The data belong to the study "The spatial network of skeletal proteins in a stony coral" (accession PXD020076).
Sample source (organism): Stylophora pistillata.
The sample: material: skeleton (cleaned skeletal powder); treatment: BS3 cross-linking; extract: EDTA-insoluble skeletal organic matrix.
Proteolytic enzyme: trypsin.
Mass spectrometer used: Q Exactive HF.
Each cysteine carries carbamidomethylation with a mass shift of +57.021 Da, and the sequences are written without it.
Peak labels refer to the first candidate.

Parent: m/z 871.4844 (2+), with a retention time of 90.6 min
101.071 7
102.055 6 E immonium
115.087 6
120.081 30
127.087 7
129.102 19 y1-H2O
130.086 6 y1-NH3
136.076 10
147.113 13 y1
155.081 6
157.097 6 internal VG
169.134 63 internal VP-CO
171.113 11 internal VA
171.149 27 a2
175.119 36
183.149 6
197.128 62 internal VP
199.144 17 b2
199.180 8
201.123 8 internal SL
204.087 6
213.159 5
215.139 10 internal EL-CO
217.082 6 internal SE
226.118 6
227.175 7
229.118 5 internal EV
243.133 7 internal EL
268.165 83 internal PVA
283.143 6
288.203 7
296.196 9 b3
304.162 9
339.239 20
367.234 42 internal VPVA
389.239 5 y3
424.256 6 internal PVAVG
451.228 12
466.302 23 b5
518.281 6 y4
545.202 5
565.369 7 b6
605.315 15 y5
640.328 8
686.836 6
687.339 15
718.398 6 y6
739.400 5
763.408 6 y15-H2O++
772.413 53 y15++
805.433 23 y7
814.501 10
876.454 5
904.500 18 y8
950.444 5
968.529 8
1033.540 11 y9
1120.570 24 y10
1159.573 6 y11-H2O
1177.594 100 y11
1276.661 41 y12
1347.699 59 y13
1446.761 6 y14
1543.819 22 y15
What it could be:
1) VVPVAVGSEVSLSELEK (99%)
Modifications: none | Calculated mass: 1740.9509 Da | Error: +1.9 ppm | Share of listed intensity explained: 76% | Bond coverage: 14 of 16 | Protein: Collagen alpha-4(VI) chain (Col6a4, A0A2B4S7W0) | Residues whose order the peaks leave open: L15-E16